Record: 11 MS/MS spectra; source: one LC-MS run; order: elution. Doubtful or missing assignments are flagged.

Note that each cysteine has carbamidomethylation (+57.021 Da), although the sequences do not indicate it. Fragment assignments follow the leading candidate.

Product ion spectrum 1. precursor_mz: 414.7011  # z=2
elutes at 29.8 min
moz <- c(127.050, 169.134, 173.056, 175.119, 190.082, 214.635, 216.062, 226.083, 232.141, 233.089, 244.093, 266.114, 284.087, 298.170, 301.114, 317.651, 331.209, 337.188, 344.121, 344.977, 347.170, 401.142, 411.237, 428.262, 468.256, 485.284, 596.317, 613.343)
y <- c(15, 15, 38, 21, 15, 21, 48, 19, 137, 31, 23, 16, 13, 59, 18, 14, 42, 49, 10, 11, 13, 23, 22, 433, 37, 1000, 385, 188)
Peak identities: y1 (175.119), y2 (232.141), y3 (331.209), y4 (428.262), y4 2+ (214.635), y5 (485.284), y6 (613.343), b2 (216.062), b3 (344.121), b4 (401.142), y4-NH3 (411.237), y5-NH3 (468.256), y6-NH3 (596.317), internal DQ (244.093), internal DQG (301.114)
Candidates, best first:
* (+43.01)-GDQGPVGR | 0.90

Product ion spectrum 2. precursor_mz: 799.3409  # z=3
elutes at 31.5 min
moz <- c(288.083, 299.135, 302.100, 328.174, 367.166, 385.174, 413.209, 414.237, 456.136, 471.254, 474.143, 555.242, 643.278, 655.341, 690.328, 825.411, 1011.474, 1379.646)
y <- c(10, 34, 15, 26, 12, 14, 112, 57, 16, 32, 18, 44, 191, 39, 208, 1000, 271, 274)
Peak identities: y4 (414.237), y5 (471.254), y7 (655.341), y7 2+ (328.174), y9 (825.411), y9 2+ (413.209), y11 (1011.474), y15 (1379.646), y15 2+ (690.328), b3 (288.083), b5 (474.143), b5-H2O (456.136), internal P(+15.99)GQ (299.135), internal DGE (302.100), internal PTGE (385.174), internal P(+15.99)GPTGE (555.242)
Candidates, best first:
* GDDGEP(+15.99)GQTGSP(+15.99)GPTGEP(+15.99)GPSGPP(+15.99)GK | 0.35

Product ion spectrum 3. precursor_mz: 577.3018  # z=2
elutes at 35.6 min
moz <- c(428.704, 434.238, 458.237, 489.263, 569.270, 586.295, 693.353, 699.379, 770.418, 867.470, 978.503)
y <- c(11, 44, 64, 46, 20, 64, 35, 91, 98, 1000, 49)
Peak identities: y4 (458.237), y5 (586.295), y6 (699.379), y7 (770.418), y8 (867.470), y8 2+ (434.238), y5-NH3 (569.270), y9-NH3 (978.503), y9-H2O 2+ (489.263)
Candidates, best first:
* ASQPALQGPER | 0.99

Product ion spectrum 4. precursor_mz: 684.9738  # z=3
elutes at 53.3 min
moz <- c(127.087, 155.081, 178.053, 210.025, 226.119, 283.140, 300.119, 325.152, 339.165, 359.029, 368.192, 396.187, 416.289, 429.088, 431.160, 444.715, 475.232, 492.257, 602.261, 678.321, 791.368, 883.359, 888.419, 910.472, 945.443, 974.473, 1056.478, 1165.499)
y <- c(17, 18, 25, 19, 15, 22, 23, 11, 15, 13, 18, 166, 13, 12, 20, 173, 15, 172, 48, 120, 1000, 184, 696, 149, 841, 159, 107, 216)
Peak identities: y4 (492.257), y6 (678.321), y7 (791.368), y8 (888.419), y8 2+ (444.715), y9 (945.443), b2 (155.081), b4 (325.152), b5 (396.187), b10 (883.359), b13 (1165.499), y4-NH3 (475.232), y10-NH3 (1056.478), a2 (127.087), a5 (368.192), internal PQ (226.119), internal GPQ (283.140), internal P(+15.99)GE (300.119), internal PP(+15.99)GA (339.165), internal P(+15.99)GEM (431.160)
Candidates, best first:
* GPP(+15.99)GAP(+15.99)GEMGPQGPP(+15.99)GEP(+15.99)GFR | 0.40

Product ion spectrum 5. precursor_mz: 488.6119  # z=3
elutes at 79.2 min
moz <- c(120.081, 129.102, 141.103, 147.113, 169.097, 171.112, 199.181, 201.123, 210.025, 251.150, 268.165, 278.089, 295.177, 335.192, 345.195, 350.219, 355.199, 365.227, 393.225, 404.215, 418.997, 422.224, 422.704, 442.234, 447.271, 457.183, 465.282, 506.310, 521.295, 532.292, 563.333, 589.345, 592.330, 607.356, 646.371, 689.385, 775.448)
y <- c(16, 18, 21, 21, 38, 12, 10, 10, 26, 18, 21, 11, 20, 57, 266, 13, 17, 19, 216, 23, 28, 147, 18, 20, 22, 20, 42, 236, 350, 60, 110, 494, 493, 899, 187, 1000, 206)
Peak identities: y1 (147.113), y3 (335.192), y4 (422.224), y5 (521.295), y6 (592.330), y7 (689.385), y7 2+ (345.195), b3 (393.225), b4 (506.310), b5 (607.356), b7 (775.448), y1-H2O (129.102), y4-H2O (404.215), b5-H2O (589.345), b5-H2O 2+ (295.177), a3 (365.227), internal PA-CO (141.103), internal PA (169.097), internal AV (171.112), internal LH (251.150), internal PAV (268.165), internal PAVS (355.199), internal LHLT (465.282)
Candidates, best first:
* (+43.01)-VLHLTPAPAVSSTK | 0.85

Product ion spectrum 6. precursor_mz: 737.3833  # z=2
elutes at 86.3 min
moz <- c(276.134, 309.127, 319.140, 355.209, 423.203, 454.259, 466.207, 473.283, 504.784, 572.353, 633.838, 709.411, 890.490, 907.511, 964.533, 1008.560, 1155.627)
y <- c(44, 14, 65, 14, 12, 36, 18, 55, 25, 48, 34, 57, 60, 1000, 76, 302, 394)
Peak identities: y4 (473.283), y5 (572.353), y6 (709.411), y6 2+ (355.209), y8 (907.511), y8 2+ (454.259), y9 (1008.560), y9 2+ (504.784), y10 (1155.627), b2 (319.140), b3 (466.207), y8-NH3 (890.490), y11-NH3 2+ (633.838), internal QF (276.134)
Candidates, best first:
* (+43.01)-FQFTPTHVGLQR | 0.85

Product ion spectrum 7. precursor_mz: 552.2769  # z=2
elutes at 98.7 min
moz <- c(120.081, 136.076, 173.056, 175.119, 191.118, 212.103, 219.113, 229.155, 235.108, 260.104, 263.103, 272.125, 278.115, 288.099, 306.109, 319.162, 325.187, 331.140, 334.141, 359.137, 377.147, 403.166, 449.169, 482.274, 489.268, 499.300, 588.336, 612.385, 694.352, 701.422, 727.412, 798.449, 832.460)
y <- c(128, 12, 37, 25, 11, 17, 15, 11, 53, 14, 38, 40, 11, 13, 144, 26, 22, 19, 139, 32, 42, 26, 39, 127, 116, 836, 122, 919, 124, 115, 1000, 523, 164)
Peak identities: y1 (175.119), y4 (499.300), y5 (612.385), y6 (727.412), y7 (798.449), b2 (306.109), b3 (377.147), y4-NH3 (482.274), b2-H2O (288.099), b3-H2O (359.137), a2 (278.115), internal FA-CO (191.118), internal PN (212.103), internal FA (219.113), internal IPN (325.187), internal FAD (334.141), imm(F) (120.081)
Candidates, best first:
* (+43.01)-DFADIPNLR | 0.75

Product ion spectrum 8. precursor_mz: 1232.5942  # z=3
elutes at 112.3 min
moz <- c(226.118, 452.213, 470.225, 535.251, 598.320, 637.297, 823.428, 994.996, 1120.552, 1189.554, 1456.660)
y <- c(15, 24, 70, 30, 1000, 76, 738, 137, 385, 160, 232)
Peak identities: y5 (598.320), y7 (823.428), y18 2+ (994.996), y21 2+ (1120.552), b14 (1189.554), b17 (1456.660), b8-H2O (637.297), internal PQ (226.118), internal PPQE (452.213), internal P(+15.99)P(+15.99)GPPG (535.251)
Candidates, best first:
* TGDAGPVGP(+15.99)P(+15.99)GPPGP(+15.99)PGPPGPPSAGFDFSFLPQPPQEK | 0.15
* TGDAGPVGP(+15.99)PGPP(+15.99)GP(+15.99)PGPPGPPSAGFDFSFLPQPPQEK | 0.15

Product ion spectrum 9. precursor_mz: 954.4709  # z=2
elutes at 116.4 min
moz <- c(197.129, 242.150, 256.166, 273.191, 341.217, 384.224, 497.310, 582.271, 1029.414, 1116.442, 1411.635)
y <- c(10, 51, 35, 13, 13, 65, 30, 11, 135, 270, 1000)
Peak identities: y4 (582.271), y8 (1029.414), y9 (1116.442), y12 (1411.635), b2 (256.166), b3 (384.224), b4 (497.310), internal PV (197.129), internal LQ (242.150)
Candidates, best first:
* (+43.01)-VLQLPVVSGTCECFQK | 0.35

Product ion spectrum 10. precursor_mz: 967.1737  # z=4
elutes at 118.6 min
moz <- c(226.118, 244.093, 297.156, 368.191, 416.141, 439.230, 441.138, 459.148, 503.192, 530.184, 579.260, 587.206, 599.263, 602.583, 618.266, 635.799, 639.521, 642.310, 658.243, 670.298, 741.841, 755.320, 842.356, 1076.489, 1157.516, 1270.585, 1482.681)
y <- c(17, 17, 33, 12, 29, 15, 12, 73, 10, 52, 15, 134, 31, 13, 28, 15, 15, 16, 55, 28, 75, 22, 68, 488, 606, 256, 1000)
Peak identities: y6 (618.266), y7 (755.320), y8 (842.356), y11 (1157.516), y11 2+ (579.260), y12 (1270.585), y12 2+ (635.799), y14 (1482.681), y14 2+ (741.841), y21 2+ (1076.489), b4 (459.148), b5 (530.184), b6 (587.206), b7 (658.243), b4-H2O (441.138), internal PQ (226.118), internal DQ (244.093), internal PQA (297.156), internal PQAA (368.191), internal PQAAA (439.230), internal CEVN (503.192), internal PQAAAC (599.263)
Candidates, best first:
* (+43.01)-GDQDAGACEVNPLACLPQAAACAPDLPAFSHGGFSHN | 0.40

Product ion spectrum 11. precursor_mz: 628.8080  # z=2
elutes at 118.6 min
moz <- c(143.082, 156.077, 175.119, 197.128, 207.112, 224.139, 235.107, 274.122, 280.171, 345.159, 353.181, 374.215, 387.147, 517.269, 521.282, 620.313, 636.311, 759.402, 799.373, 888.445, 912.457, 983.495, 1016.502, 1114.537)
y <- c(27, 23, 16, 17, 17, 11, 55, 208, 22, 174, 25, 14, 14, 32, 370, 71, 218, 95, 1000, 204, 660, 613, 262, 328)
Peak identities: y1 (175.119), y3 (374.215), y4 (521.282), y5 (636.311), y6 (799.373), y7 (912.457), y8 (983.495), y9 (1114.537), b1 (143.082), b2 (274.122), b3 (345.159)
Candidates, best first:
* (+43.01)-VMALYDFQAR | 0.85

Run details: The sample was sourced from Homo sapiens. The study asks whether the tumor extracellular matrix directly educates tumor-associated macrophage phenotypes in ovarian cancer omental metastasis. Patient metastatic tissues were decellularized, and their ECM composition was profiled by ECM-focused proteomics; these profiles were grouped into ECM composition groups and related to disease score and immune cell counts. Monocytes were then cultured on the decellularized tissues. Experimental condition: clinical group: ovarian cancer metastasis; extract: ECM enrichment, urea solubilization, trypsin digest. Digestion enzyme: trypsin. Spectra from Q Exactive.